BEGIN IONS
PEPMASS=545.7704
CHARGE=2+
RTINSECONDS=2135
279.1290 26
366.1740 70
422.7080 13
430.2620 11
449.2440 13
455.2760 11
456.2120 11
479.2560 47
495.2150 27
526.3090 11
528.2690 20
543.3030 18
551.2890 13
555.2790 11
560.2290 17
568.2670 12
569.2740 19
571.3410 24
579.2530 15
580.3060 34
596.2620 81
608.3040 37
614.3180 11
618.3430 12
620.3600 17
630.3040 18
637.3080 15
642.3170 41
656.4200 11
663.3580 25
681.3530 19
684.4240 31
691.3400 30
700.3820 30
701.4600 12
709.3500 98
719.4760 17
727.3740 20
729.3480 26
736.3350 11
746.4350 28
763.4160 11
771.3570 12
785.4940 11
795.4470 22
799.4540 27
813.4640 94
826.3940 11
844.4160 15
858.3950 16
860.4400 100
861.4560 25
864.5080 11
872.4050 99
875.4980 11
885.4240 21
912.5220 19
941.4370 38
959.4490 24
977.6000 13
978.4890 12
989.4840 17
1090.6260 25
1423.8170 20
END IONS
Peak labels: int DLH 366.1740, int DLHL 479.2560, int EDLH 495.2150, a5 568.2670, b5 596.2620, y5-H2O 614.3180, a6 681.3530, b6-H2O 691.3400, b6 709.3500, a7 844.4160, y7 860.4400, y7 13C 861.4560, b7 872.4050, b8-H2O 941.4370, b8 959.4490, y8 989.4840
Candidates: {"TEDLHLYSL": 0.99}
Theoretical neutral mass: 1089.5342 Da | Error: -7.3 ppm | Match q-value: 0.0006 | Species: Homo sapiens | Order not fixed by the main ion series: D3-H5

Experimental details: Species: Homo sapiens. The sample: material: pleural effusion cells; clinical group: epithelioid malignant pleural mesothelioma; extract: HLA class I peptides (W6/32 immunoprecipitation). The peptides went into the measurement without being digested by a protease. Instrument | Bruker Daltonics timsTOF series.